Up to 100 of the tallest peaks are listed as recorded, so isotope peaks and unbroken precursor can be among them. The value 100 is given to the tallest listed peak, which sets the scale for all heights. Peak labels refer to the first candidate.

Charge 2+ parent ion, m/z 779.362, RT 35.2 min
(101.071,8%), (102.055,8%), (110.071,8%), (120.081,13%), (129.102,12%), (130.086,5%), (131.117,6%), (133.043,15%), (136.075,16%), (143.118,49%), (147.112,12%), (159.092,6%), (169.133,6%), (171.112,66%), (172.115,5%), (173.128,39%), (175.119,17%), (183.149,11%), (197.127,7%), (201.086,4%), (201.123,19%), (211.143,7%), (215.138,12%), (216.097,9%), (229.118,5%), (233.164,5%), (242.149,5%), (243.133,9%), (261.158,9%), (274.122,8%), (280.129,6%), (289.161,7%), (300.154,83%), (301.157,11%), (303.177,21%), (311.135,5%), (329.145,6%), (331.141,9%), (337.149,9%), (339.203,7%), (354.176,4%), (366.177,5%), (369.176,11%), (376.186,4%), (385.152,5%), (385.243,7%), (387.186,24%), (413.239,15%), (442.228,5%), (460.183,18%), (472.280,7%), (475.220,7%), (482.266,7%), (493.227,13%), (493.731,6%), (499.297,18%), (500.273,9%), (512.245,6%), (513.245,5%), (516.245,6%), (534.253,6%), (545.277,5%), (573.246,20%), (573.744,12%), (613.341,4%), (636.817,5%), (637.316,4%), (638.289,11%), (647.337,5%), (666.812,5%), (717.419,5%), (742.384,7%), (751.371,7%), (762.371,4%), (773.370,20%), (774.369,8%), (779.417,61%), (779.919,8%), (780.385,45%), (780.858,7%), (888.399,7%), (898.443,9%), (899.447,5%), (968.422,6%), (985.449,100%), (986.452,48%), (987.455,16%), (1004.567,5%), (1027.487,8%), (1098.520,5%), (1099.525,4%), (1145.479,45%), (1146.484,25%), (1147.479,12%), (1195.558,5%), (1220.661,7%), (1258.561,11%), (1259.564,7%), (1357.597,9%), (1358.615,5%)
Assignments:
mz,ion
175.119,y1
289.161,y2
499.297,y4
613.341,y5
773.370,y6
387.186,y6^2
888.399,y7
985.449,y8
493.227,y8^2
1145.479,y9
573.246,y9^2
1258.561,y10
171.112,b2
300.154,b3
413.239,b4
482.266,y4-NH3
968.422,y8-NH3
143.118,a2
385.243,a4
183.149,internal PL-CO
211.143,internal PL
215.138,internal IE-CO
243.133,internal IE
274.122,internal IC(cam)
516.245,internal IEIC(cam)
102.055,Imm-E
133.043,Imm-C(cam)
172.115,b2 isotope
301.157,b3 isotope
493.731,y8^2 isotope
573.744,y9^2 isotope
774.369,y6 isotope
986.452,y8 isotope
987.455,y8 2nd isotope
1146.484,y9 isotope
1147.479,y9 2nd isotope
1259.564,y10 isotope
Call: GIEIC(cam)PDC(cam)NPLNR
Probability correct: 99%
Chemical formula: C63H104N20O22S2 | Cleavages seen: 10 of 12 | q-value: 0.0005

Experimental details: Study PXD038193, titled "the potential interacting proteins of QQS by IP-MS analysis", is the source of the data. Sample species: Arabidopsis thaliana. Sample details: material: anthers; time: flower stage 12-15; genotype: QQS overexpression (35S:QQS-Flag); extract: anti-FLAG immunoprecipitation. Protease for the digest: trypsin. Spectra from LTQ, fragmentation method HCD.